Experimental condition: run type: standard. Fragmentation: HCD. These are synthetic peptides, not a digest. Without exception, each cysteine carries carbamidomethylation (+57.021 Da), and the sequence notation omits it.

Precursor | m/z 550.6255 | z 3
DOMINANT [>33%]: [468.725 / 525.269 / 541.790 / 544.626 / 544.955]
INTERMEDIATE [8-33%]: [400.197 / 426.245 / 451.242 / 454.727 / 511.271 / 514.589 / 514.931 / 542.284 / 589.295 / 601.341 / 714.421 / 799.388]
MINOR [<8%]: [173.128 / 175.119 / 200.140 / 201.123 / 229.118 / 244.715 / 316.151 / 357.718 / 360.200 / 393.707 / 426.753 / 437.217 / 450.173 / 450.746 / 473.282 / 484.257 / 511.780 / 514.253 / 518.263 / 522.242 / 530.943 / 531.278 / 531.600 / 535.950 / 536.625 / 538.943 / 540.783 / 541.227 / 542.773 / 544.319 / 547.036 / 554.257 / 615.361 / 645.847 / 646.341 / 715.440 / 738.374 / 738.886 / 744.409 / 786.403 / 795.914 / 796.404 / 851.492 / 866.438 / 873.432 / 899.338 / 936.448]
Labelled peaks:
175.12 → y1 +R
360.20 → y3 +AN
473.28 → y4 +I
601.34 → y5 +Q
714.42 → y6 +I
357.72 → y6++
851.49 → y7 +H
426.25 → y7++
540.78 → y9++ +ND
799.39 → b6
400.20 → b6++
936.45 → b7 +H
468.73 → b7++
525.27 → b8++ +I
589.30 → b9++ +Q
645.85 → b10++ +I
738.37 → b12++ +AN
544.63 → parent-H2O+++
544.96 → parent-NH3+++
Best candidate: RLYHNDHIQIANR
Conf.: 0.99
PTMs: none
Formula: C71H112N26O20
Error: +0.0 ppm
Matched intensity: 58%